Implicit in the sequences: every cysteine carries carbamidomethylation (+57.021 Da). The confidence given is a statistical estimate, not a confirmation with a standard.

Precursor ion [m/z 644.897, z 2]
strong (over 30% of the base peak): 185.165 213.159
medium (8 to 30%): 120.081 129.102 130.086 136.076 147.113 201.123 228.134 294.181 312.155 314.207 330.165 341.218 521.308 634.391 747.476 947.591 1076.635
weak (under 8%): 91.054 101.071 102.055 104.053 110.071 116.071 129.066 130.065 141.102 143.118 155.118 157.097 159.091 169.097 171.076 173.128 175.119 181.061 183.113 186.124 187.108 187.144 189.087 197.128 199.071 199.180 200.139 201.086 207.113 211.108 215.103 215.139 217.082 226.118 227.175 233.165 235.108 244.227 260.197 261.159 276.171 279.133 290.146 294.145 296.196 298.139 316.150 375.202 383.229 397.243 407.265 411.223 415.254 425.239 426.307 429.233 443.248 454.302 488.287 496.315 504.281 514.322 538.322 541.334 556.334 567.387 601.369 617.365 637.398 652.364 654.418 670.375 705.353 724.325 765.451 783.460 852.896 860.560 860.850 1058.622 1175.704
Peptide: IVESLLINLFK (secure, 99%)
Modifications: none | Calculated monoisotopic mass: 1287.7802 Da | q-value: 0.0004 | Neutral mass: 1287.779 Da | Order not fixed by the main ion series: none
Peak labels: {"102.06": "imm(E)", "120.08": "imm(F)", "129.10": "y1-H2O", "130.09": "y1-NH3", "147.11": "y1", "173.13": "int SL-CO", "183.11": "int SL-H2O", "185.17": "a2", "189.09": "int ES-CO", "199.07": "int ES-H2O", "199.18": "int LL-CO", "200.14": "int IN-CO", "201.12": "int SL", "213.16": "b2", "217.08": "int ES", "227.18": "int LL", "228.13": "int IN", "233.17": "int LF-CO", "261.16": "int LF", "276.17": "y2-H2O", "294.18": "y2", "298.14": "int VES-H2O", "312.16": "int ESL-H2O", "314.21": "a3", "316.15": "int VES", "330.17": "int ESL", "341.22": "int LIN", "375.20": "int NLF", "407.27": "y3", "411.22": "b4-H2O", "429.23": "b4", "443.25": "int ESLL", "454.30": "int LLIN", "488.29": "int INLF", "504.28": "y4-NH3", "521.31": "y4", "617.37": "y5-NH3", "634.39": "y5", "747.48": "y6", "860.56": "y7", "947.59": "y8", "1058.62": "y9-H2O", "1076.64": "y9", "1175.70": "y10"}

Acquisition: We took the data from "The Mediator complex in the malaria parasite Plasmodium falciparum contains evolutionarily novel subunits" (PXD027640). The material is from Plasmodium falciparum 3D7. The sample: strain: 3D7; genotype: PfMed31 HA-tagged; treatment: bait: PfMed31-HA. The digesting enzyme was trypsin. The experiment used Q Exactive as its mass spectrometer.